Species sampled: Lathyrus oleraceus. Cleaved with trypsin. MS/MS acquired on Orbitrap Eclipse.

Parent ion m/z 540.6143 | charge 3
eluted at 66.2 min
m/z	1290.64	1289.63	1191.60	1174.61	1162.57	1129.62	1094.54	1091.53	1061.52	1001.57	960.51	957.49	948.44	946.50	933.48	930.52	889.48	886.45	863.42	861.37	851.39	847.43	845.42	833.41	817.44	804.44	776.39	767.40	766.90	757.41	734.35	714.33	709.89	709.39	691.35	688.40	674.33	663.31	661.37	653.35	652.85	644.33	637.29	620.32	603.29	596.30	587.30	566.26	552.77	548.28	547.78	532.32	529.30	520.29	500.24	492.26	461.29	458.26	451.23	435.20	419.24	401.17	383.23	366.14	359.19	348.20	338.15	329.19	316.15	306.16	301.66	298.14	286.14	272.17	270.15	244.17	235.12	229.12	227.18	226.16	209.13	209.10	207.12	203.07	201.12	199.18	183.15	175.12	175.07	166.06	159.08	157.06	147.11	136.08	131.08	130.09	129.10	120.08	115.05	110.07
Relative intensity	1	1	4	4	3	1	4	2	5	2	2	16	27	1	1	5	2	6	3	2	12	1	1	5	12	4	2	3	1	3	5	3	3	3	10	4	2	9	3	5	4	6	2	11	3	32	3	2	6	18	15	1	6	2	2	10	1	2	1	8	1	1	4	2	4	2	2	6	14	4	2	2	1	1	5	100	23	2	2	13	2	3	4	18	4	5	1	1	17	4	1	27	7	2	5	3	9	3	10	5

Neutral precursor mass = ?
Multiplying (m/z − 1.00728) by 3 gives a neutral mass of 1618.821 Da.

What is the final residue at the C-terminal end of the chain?
That is lysine (K).

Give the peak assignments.
147.11 [y1 +K], 244.17 [y2 +P], 359.19 [y3 +D], 458.26 [y4 +V], 529.30 [y5 +A], 644.33 [y6 +D], 757.41 [y7 +I], 886.45 [y8 +E], 957.49 [y9 +A], 1094.54 [y10 +H], 547.78 [y10^2], 1191.60 [y11 +P], 596.30 [y11^2], 652.85 [y12^2 +L], 709.39 [y13^2 +L], 766.90 [y14^2 +D], 203.07 [b2 +SD], 316.15 [b3 +L], 863.42 [b8], 1091.53 [b10 +ID], 1162.57 [b11 +A], 129.10 [y1-H2O], 130.09 [y1-NH3], 587.30 [y11-H2O^2], 298.14 [b3-H2O], 845.42 [b8-H2O], 175.07 [a2], 199.18 [internal-LL-CO], 201.12 [internal-DL-CO], 207.12 [internal-PH-CO], 209.10 [internal-HA], 227.18 [internal-LL], 229.12 [internal-DL], 235.12 [internal-PH], 286.14 [internal-DAV], 306.16 [internal-PHA], 338.15 [internal-HAE], 348.20 [internal-LPH], 401.17 [internal-DAVD], 419.24 [internal-LPHA], 435.20 [internal-PHAE], 451.23 [internal-HAEI], 461.29 [internal-LLPH], 548.28 [internal-PHAEI], 663.31 [internal-PHAEID], 110.07 [H immonium], 653.35 [y12^2 isotope], 709.89 [y13^2 isotope]

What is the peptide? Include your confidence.
SDLLPHAEIDAVDPK
Confidence: 99%
Other possibilities: none close
Likely interfering peptide: KPLTTFELAQYGPR [z=3] - 175.12 [y1], 226.16 [b2], 272.17 [y2], 329.19 [y3], 492.26 [y4], 620.32 [y5], 688.40 [b6], 691.35 [y6], 804.44 [y7], 817.44 [b7], 933.48 [y8], 1001.57 [b9], 1129.62 [b10]